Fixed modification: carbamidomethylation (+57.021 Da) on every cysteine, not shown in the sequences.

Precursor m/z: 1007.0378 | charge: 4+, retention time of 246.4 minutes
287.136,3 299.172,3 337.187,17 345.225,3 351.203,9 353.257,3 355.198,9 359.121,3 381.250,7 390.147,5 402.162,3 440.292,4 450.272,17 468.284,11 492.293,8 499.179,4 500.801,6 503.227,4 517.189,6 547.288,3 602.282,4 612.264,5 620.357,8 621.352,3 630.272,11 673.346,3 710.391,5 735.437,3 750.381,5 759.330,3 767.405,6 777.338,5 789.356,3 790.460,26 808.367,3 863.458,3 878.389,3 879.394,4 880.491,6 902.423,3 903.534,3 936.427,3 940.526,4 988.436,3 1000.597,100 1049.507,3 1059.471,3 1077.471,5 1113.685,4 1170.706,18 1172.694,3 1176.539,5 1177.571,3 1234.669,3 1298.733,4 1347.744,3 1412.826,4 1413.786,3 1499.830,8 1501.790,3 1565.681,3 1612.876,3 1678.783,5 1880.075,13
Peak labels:
b3 287.136
internal-QAV 299.172
y3 345.225
internal-PAVS 355.198
internal-QDD 359.121
internal-LPAV 381.250
internal-NM[Oxidation]AG 390.147
b4 402.162
internal-PAVSI 468.284
y4 492.293
b5-H2O 499.179
y9++ 500.801
b5 517.189
a6 602.282
b6-H2O 612.264
y5 620.357
b6 630.272
b7-H2O 759.330
b7 777.338
y7 790.460
b8 878.389
b8 iso1 879.394
y8 903.534
y18++ 940.526
b9-H2O 988.436
y9 1000.597
b10-H2O 1059.471
b10 1077.471
y10 1113.685
y11 1170.706
b11 1176.539
y12 1298.733
y13 1412.826
y14 1499.830
b15 1565.681
b16 1678.783
y18 1880.075
Best hit: SAQDDIFTQAVNM[Oxidation]AGLPAVSIPVALSNQGLPIGLQFIGR (prob. 99%)
Calculated monoisotopic mass: 4024.1092 Da | Explained intensity: 72% | Bond coverage: 22 of 38 | Species: Homo sapiens | Residues the ladder does not order: S1-Q3, Q9-A10, N12-G15, P17-I21, P22-L25, G33-L34, I37-R39

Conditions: The sample originates from Homo sapiens. Sample conditions: material: cell line; strain: COV318. Protease: trypsin. The experiment used HCD for fragmentation.